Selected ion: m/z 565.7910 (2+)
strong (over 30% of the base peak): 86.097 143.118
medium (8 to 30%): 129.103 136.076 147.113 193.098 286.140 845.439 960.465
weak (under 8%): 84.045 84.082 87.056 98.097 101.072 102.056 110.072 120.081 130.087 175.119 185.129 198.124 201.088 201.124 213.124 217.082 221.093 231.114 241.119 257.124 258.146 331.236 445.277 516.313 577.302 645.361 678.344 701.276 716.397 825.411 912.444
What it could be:
1. [Carbamidomethyl]-LDEAEANALK, probability 85%
Elemental formula: C47H79N13O19 | Monoisotopic mass: 1129.5615 Da | Explained intensity: 72% | Backbone bonds with an ion: 8 of 9 | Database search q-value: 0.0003 | Order not fixed by the main ion series: A8-L9
Peak assignments:
y(1): 147.113
y(3): 331.236
y(4): 445.277
y(5): 516.313
y(6): 645.361
y(7): 716.397
y(8): 845.439
y(9): 960.465
b(2): 286.140
y(1)-H2O: 129.103
y(1)-NH3: 130.087
a(1): 143.118
a(2): 258.146
internal-AL: 185.129
internal-EA: 201.088
internal-ANA: 257.124
imm(E-H2O): 84.045
imm(K-NH3): 84.082
imm(L/I): 86.097
imm(N): 87.056
imm(E): 102.056

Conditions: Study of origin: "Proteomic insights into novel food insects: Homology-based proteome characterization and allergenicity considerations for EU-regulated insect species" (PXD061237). Six edible insect species were profiled by nanoflow LC-MS/MS to build homology-based protein databases and detect allergens. The design compares species rather than treatments. Conditions of this sample: material: dried whole insect powder. Enzymatic digestion was performed using trypsin. Acquisition instrument: Q Exactive HF.